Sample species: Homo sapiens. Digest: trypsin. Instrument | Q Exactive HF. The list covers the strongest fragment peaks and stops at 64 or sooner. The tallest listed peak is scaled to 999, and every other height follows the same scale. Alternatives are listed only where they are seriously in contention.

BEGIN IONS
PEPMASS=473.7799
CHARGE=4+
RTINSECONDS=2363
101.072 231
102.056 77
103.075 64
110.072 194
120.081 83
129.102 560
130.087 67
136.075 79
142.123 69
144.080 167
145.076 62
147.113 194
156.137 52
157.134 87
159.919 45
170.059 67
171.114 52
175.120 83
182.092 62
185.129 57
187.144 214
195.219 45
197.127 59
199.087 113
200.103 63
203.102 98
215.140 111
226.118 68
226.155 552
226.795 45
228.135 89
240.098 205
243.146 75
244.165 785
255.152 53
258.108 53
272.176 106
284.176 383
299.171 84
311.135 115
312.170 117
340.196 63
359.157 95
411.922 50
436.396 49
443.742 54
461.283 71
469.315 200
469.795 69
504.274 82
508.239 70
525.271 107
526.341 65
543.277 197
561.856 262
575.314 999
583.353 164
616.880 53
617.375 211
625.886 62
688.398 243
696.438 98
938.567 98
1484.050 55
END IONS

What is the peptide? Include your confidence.
LTEQAVQAINKLNPKPK (confident, 99%)

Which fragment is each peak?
{"imm Q": 101.072, "imm E": 102.056, "y1-H2O": 129.102, "y1-NH3": 130.087, "y1": 147.113, "a2": 187.144, "b2-H2O": 197.127, "b2": 215.140, "y2-H2O": 226.155, "y2": 244.165, "int(QAV)": 299.171, "int(NPK)": 340.196, "int(TEQ)": 359.157, "y8-NH3^2": 461.283, "y4": 469.315, "y8^2": 469.795, "b5-H2O": 525.271, "y9^2": 526.341, "b5": 543.277, "y10^2": 561.856, "y5": 583.353, "y11-NH3^2": 617.375, "y11^2": 625.886, "y6": 696.438, "y8": 938.567}

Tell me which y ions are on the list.
y1, y2, y4, y5, y6, y8, y9, y10 and y11.